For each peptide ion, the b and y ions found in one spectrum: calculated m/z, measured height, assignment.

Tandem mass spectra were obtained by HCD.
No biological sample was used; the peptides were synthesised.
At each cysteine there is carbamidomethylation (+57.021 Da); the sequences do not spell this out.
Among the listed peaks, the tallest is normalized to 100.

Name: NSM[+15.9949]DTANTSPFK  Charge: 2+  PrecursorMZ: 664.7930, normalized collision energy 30
147.1128, 18 "y1"
202.0822, 27 "b2"
294.1812, 13 "y2"
349.1176, 15 "b3"
391.2340, 100 "y3"
433.2243, 1 "y8²⁺"
464.1446, 7 "b4"
478.2660, 39 "y4"
564.2555, 14 "y10²⁺"
565.1923, 5 "b5"
579.3137, 23 "y5"
607.7715, 12 "y11²⁺"
636.2294, 3 "b6"
693.3566, 42 "y6"
750.2723, 1 "b7"
764.3937, 53 "y7"
851.3199, 1 "b8"
865.4414, 48 "y8"
938.3520, 1 "b9"
980.4683, 74 "y9"
1127.5038, 20 "y10"
1214.5358, 2 "y11"

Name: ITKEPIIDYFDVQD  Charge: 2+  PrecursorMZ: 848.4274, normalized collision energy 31
134.0448, 8 "y1"
215.1390, 13 "b2"
262.1034, 100 "y2"
343.2340, 13 "b3"
361.1718, 21 "y3"
455.7658, 6 "b8²⁺"
472.2766, 59 "b4"
476.1987, 6 "y4"
537.2975, 10 "b9²⁺"
569.3293, 11 "b5"
610.8317, 2 "b10²⁺"
623.2672, 7 "y5"
668.3452, 29 "b11²⁺"
682.4134, 39 "b6"
717.8794, 4 "b12²⁺"
781.9087, 1 "b13²⁺"
786.3304, 3 "y6"
795.4974, 48 "b7"
901.3574, 1 "y7"
910.5244, 37 "b8"
1073.5878, 21 "b9"
1220.6561, 15 "b10"
1224.5782, 7 "y10"
1335.6831, 41 "b11"
1434.7515, 16 "b12"
1481.7158, 3 "y12"

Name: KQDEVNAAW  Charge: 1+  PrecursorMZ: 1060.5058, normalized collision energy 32
205.0972, 18 "y1"
257.1608, 32 "b2"
276.1343, 9 "y2"
372.1878, 55 "b3"
501.2303, 47 "b4"
600.2988, 100 "b5"
714.3417, 46 "b6"
785.3788, 76 "b7"
804.3522, 7 "y7"
856.4159, 89 "b8"